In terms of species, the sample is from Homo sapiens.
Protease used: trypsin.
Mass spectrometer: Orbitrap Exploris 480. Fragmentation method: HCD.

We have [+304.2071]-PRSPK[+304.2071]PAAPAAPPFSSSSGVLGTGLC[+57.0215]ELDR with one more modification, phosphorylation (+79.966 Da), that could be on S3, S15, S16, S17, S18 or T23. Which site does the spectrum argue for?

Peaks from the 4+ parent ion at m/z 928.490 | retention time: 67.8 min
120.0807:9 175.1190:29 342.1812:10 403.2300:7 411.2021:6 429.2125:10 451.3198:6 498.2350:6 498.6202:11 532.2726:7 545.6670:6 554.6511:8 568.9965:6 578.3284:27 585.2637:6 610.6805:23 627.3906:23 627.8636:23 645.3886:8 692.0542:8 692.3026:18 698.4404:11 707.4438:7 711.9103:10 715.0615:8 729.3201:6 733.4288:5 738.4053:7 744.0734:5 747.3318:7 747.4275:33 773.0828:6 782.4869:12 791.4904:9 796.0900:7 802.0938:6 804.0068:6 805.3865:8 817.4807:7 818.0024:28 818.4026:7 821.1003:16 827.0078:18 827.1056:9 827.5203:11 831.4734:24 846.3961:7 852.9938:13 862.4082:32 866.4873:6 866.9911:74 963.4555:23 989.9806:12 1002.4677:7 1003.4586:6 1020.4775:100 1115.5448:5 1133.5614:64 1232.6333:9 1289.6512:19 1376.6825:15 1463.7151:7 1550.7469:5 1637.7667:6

The assignment to S3 agrees with b11+++ at 578.3284, b8++ at 747.4275 and b11++ at 866.9911, while the assignment to S15 does not. The observation of b11+++ at 578.3284, b8++ at 747.4275 and b11++ at 866.9911 is consistent with S3 and inconsistent with S16. Looking at b11+++ at 578.3284, b8++ at 747.4275 and b11++ at 866.9911, the match is with S3, not with S17. S3 bears the modification, and the peptide is [+304.2071]-PRS[+79.9663]PK[+304.2071]PAAPAAPPFSSSSGVLGTGLC[+57.0215]ELDR.

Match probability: 99%
Ion assignments: 120.0807: Imm-F, 175.1190: y1, 342.1812: int(PPF), 403.2300: y3, 429.2125: int(PPFS), 498.6202: b8+++, 532.2726: y4, 554.6511: b10+++, 578.3284: b11+++, 610.6805: b12+++, 627.3906: b3-H3PO4, 627.8636: b5++, 692.0542: b14+++, 692.3026: y5, 698.4404: b8-H3PO4++, 711.9103: b7++, 747.4275: b8++, 782.4869: b10-H3PO4++, 805.3865: y6, 818.0024: b11-H3PO4++, 827.1056: b19+++, 831.4734: b10++, 862.4082: y7, 866.9911: b11++, 963.4555: y8, 989.9806: y19++, 1002.4677: y9-H2O, 1003.4586: y9-NH3, 1020.4775: y9, 1115.5448: y10-H2O, 1133.5614: y10, 1232.6333: y11, 1289.6512: y12, 1376.6825: y13, 1463.7151: y14, 1550.7469: y15, 1637.7667: y16